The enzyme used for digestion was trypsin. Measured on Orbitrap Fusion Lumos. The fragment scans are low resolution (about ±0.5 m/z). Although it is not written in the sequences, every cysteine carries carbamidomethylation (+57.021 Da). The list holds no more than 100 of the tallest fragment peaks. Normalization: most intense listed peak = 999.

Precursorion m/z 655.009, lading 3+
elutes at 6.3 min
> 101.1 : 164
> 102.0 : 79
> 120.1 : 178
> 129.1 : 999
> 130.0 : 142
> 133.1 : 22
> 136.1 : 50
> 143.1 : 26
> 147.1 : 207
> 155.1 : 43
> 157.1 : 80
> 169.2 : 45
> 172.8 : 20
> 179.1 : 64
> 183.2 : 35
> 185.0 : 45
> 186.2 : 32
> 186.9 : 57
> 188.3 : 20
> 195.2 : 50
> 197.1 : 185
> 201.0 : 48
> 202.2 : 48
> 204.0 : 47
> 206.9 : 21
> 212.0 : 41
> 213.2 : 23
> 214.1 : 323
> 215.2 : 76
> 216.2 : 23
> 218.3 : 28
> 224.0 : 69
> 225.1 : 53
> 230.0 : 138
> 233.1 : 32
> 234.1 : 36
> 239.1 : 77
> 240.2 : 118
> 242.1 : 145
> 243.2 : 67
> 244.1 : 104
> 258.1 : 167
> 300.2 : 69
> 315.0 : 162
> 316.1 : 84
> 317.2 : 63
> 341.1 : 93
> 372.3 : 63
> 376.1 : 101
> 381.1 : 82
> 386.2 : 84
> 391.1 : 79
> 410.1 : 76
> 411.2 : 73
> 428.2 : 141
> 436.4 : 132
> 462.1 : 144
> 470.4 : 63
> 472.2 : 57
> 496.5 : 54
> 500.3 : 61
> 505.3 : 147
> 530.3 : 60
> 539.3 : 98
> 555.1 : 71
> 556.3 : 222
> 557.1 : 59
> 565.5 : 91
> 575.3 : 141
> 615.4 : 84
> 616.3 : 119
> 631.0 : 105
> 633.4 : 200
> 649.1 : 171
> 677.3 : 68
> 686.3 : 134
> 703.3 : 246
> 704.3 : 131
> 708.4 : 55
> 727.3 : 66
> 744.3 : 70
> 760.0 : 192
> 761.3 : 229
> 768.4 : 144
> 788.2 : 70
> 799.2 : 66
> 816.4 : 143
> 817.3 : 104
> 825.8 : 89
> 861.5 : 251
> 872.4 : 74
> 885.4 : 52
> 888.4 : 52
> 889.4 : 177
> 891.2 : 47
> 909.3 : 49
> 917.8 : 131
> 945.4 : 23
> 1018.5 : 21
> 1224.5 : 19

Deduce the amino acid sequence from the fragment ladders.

Converting the precursor at m/z 655.009 (3+) to neutral mass gives 1962.005 Da.

y ladder as read from the C-terminus, with water plus a proton (19.018) as the base:
y1 147.1: +128.1 = K/Q
y3 376.1: +229.0 = a gap that fits D + N, or K/Q + T (order open)
y4 505.3: +129.2 = E
y5 633.4: +128.1 = K/Q
y6 761.3: +127.9 = K/Q
y7 889.4: +128.1 = K/Q
y8 1018.5: +129.1 = E
Delta (MH+ - last y): 944.5 = a gap, not read here

b series (read from the N-terminus; start 1.007, a proton):
b2 242.1: +241.1 = a gap that fits K/Q + L/I (order open)
b ion 428.2: +186.1 = a gap that fits W, or A + D, or E + G, or S + V (order open)
b ion 556.3: +128.1 = K/Q
b ion 703.3: +147.0 = F
b ion 816.4: +113.1 = L/I
b ion 945.4: +129.0 = E

These steps get as far as <gap 241.1><gap 186.1>(K/Q)FLEE(K/Q)(K/Q)(K/Q)E<gap 229.0>(K/Q), leaving the gaps open. L is written for L/I.

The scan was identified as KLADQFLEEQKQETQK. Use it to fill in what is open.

241.1: KL, 241.179 by calculation
186.1: AD, 186.064 by calculation
229.0: TQ, 229.106 by calculation
The peptide's calculated mass is 1962.006 Da.

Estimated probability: 99%
Fragment ions: a1 101.1, F immonium 120.1, y1-H2O 129.1, y1 147.1, b3^2+ 157.1, a2 214.1, b2 242.1, y2-NH3 258.1, y3 376.1, y6^2+ 381.1, b4 428.2, y4 505.3, b5-NH3 539.3, b5 556.3, y9-H2O^2+ 565.5, y5-NH3 616.3, y10^2+ 631.0, y5 633.4, p-H2O^3+ 649.1, b6-NH3 686.3, b6 703.3, y6-NH3 744.3, y6 761.3, y12^2+ 768.4, b7 816.4, y13^2+ 825.8, y14^2+ 861.5, y7-NH3 872.4, y7 889.4, y15^2+ 917.8, b8 945.4, y8 1018.5